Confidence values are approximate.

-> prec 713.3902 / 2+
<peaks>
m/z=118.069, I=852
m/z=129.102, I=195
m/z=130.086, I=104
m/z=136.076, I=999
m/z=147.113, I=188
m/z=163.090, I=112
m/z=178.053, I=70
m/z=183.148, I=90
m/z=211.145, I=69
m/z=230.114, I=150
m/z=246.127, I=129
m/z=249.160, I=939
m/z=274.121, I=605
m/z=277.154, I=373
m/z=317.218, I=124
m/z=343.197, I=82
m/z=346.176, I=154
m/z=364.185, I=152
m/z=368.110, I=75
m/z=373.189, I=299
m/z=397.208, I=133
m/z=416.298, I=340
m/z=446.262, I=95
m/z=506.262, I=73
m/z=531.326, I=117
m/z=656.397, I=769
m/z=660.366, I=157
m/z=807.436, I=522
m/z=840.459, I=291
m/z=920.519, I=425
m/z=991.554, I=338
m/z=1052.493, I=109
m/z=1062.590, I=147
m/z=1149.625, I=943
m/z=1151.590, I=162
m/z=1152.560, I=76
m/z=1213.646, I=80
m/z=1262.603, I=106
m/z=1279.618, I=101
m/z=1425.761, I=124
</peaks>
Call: YLSAALFEDLRK
Conf.: 99%
Modified residues: none | Molecular formula: C66H104N16O19 | Calculated monoisotopic mass: 1424.7664 Da | Precursor error: -0.4 ppm | Bond coverage: 9 of 11 | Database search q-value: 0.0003 | Source protein: Cysteine synthase (LOC100835065, I1IVG1) | Order taken from the database: Y1-L2, L10-R11
Interpreted peaks:
147.113 y1
416.298 y3
531.326 y4
660.366 y5
807.436 y6
920.519 y7
991.554 y8
1062.590 y9
1149.625 y10
277.154 b2
364.185 b3
506.262 b5
129.102 y1-H2O
130.086 y1-NH3
346.176 b3-H2O
249.160 a2
230.114 internal-SAA
343.197 internal-LSAA
136.076 imm Y

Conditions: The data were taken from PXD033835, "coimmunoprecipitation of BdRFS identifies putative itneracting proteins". Organism of origin: Brachypodium distachyon. Sample conditions: material: leaf; health: healthy; extract: co-immunoprecipitation eluate, in-gel trypsin digest. Proteolysis: trypsin. The data come from Q Exactive HF. Charge deconvolution was applied to those fragments whose charge was readable.